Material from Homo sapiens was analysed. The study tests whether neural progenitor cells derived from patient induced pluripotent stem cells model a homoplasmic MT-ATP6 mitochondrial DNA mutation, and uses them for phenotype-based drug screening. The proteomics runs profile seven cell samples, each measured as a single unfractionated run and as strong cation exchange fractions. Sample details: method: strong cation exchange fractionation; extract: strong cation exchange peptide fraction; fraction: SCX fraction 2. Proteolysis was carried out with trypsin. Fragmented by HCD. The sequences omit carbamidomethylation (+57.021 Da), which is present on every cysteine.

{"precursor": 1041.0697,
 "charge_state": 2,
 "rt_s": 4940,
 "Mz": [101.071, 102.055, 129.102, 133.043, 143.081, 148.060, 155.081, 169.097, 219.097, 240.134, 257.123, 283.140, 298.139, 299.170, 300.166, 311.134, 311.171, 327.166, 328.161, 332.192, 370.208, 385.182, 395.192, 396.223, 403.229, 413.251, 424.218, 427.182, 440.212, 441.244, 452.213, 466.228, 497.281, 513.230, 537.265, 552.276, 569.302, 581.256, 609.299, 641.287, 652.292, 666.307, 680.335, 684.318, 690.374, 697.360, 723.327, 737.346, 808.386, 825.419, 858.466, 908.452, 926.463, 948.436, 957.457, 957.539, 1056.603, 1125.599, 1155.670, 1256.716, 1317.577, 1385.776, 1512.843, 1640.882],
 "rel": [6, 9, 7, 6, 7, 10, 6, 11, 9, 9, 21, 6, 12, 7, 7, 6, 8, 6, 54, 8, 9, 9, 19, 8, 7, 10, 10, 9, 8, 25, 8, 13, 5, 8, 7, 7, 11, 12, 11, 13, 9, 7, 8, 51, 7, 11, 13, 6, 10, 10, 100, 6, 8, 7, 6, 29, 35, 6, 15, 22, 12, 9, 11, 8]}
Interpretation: AANAIQQQTVVVPASSLANAK [0.99]
Modifications: none; Precursor mass error: -1.4 ppm; Matched intensity: 60%; Protein match: Zinc finger protein 532 (ZNF532, Q9HCE3); Observed mass: 2080.125 Da; Residues whose order the peaks leave open: P13-A14, S15-L17, N19-K21
Interpreted peaks: 101.071 (Imm-Q), 129.102 (y1-H2O+), 143.081 (b2+), 169.097 (internal PA), 257.123 (b3+), 299.170 (internal NAI), 300.166 (a4+), 311.134 (b4-NH3+), 328.161 (b4+), 332.192 (y3+), 370.208 (internal IQQ), 385.182 (internal QQQ), 403.229 (y4+), 413.251 (a5+), 424.218 (b5-NH3+), 441.244 (b5+), 552.276 (b6-NH3+), 569.302 (b6+), 680.335 (b7-NH3+), 690.374 (y7+), 697.360 (b7+), 808.386 (b8-NH3+), 825.419 (b8+), 858.466 (y9+), 908.452 (b9-H2O+), 926.463 (b9+), 957.539 (y10+), 1056.603 (y11+), 1155.670 (y12+), 1256.716 (y13+), 1512.843 (y15+), 1640.882 (y16+)